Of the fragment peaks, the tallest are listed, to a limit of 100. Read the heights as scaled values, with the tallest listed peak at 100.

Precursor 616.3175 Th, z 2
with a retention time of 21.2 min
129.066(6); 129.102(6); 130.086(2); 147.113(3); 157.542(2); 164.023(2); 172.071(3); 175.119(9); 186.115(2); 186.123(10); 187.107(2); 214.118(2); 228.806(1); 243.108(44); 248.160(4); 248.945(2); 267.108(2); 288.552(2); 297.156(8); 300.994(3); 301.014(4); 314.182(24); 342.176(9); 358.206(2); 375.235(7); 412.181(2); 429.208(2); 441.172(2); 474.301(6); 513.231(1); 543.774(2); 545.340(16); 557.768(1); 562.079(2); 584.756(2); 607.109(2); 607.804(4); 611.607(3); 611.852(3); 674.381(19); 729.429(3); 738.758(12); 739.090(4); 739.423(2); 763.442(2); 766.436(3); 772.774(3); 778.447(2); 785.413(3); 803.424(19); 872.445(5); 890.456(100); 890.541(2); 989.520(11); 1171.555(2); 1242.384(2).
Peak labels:
129.066 → b2
172.071 → int. GN
175.119 → y1
186.123 → int. NV-CO
187.107 → int. VS
214.118 → int. NV
243.108 → b3
314.182 → a4
342.176 → b4
358.206 → y2-NH3
375.235 → y2
412.181 → b5-NH3
429.208 → b5
474.301 → y3
543.774 → y9-NH3++
545.340 → y4
607.804 → precursor-NH3++
674.381 → y5
785.413 → y6-H2O
803.424 → y6
872.445 → y7-H2O
890.456 → y7
989.520 → y8
Possible sequences:
  AGNVSEEAVK(lac)R (0.90)
PTMs: lactylation on K10; Chemical formula: C50H86N16O20; Intensity explained: 76%; Bonds covered: 9 of 10; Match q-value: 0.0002; Precursor neutral mass: 1230.620 Da

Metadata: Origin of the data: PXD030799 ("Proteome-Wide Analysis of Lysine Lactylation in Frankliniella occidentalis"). Sample species: Frankliniella sp. BIOUG14947-G11. Conditions of this sample: material: whole insect; extract: anti-lactyllysine immunoaffinity enrichment. Digested with trypsin. Peptides were fragmented with HCD and the spectra were recorded on Q Exactive HF.